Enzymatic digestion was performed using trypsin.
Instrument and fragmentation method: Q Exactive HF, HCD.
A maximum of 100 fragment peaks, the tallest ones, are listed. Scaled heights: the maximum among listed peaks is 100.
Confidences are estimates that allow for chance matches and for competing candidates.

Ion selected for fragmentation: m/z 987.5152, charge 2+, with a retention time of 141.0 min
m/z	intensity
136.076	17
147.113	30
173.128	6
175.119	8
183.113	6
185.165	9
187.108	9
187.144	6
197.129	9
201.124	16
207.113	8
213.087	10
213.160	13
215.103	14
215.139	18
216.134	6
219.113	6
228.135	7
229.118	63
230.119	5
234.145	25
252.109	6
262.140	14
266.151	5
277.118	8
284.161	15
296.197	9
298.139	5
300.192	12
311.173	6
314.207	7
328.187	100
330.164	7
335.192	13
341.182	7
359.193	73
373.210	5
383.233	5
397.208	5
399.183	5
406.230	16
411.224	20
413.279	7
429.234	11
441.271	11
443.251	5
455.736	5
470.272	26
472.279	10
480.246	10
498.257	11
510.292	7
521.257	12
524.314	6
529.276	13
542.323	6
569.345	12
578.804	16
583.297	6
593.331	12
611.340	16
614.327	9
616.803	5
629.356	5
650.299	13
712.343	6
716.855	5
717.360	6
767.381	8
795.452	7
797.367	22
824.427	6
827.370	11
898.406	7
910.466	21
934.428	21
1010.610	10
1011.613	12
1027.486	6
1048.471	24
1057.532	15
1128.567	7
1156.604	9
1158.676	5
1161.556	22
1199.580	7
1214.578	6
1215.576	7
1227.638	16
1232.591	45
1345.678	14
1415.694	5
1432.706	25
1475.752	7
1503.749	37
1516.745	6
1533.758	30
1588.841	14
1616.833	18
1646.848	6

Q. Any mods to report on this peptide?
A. Modifications to report: none.

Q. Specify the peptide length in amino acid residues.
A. Number of residues: 18.

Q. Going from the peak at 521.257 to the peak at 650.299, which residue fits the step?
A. The gap equals 129.042 and corresponds to glutamate (E), which has a residue mass of 129.043.

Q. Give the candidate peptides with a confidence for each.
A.
1. IDVLTSIALNHFEDATSK, probability 99%

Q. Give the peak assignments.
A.
ion	m/z
y1	147.11
y2	234.15
y3	335.19
y4	406.23
y5	521.26
y6	650.30
y7	797.37
y8	934.43
y9	1048.47
y10	1161.56
y11	1232.59
y11^2	616.80
y12	1345.68
y13	1432.71
y13^2	716.86
y14	1533.76
y14^2	767.38
y15	1646.85
b2	229.12
b3	328.19
b4	441.27
b5	542.32
b6	629.36
y2-H2O	216.13
y11-H2O	1214.58
b5-H2O	524.31
b6-H2O	611.34
a2	201.12
a3	300.19
a4	413.28
internal VL-CO	185.17
internal DV-CO	187.11
internal LT-CO	187.14
internal LT-H2O	197.13
internal VL	213.16
internal DV	215.10
internal LT	215.14
internal LN	228.14
internal NH	252.11
internal FE	277.12
internal VLT-H2O	296.20
internal VLT	314.21
internal TSIA	373.21
internal DVLT	429.23
y13^2 M+1	717.36
y11-H2O M+1	1215.58

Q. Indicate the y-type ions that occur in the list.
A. y1, y2, y3, y4, y5, y6, y7, y8, y9, y10, y11, y12, y13, y14 and y15.